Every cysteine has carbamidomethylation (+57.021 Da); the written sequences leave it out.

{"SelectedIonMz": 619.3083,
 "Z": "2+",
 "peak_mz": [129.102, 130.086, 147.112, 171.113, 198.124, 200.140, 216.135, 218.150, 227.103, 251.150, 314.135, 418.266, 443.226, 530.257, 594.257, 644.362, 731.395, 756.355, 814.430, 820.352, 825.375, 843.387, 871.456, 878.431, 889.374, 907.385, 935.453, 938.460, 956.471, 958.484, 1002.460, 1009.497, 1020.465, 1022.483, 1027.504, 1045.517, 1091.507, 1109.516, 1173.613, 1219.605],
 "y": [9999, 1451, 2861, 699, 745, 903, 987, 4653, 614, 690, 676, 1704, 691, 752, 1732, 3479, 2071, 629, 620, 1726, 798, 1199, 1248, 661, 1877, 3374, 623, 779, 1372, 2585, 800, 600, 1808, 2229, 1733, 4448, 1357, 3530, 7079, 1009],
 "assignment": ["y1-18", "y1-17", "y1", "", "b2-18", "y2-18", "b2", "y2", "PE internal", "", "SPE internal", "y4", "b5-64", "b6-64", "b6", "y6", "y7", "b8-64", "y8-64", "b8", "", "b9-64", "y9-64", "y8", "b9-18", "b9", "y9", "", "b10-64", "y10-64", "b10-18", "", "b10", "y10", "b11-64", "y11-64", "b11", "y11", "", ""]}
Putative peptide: KSSGM[Oxidation]SPESIAK
Confidence: almost certain
Close rivals: none
Chemical formula: C50H88N14O20S
Theoretical neutral mass: 1236.6020 Da
Precursor mass error: +0.0 ppm
Intensity explained: 85%
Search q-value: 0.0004
Protein's organism: Caenorhabditis elegans
Measured neutral mass: 1236.602 Da
Specificity: one end was not made by the enzyme
Residues the ladder does not order: P7-E8

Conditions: Sample organism: Caenorhabditis elegans. Conditions of this sample: strain: syp-4::ha(ie29); gfp::cosa-1(meIs8); genotype: HA-tagged SYP-4, GFP-tagged COSA-1; material: meiotic nuclei from germline; time: young adult (48 hours after L1); medium: peptone-enriched nematode growth medium with E. coli OP50; treatment: bait: anti-HA antibody (SYP-4::HA); extract: anti-HA immunoprecipitation, in-gel digestion. Digestion enzyme: chymotrypsin.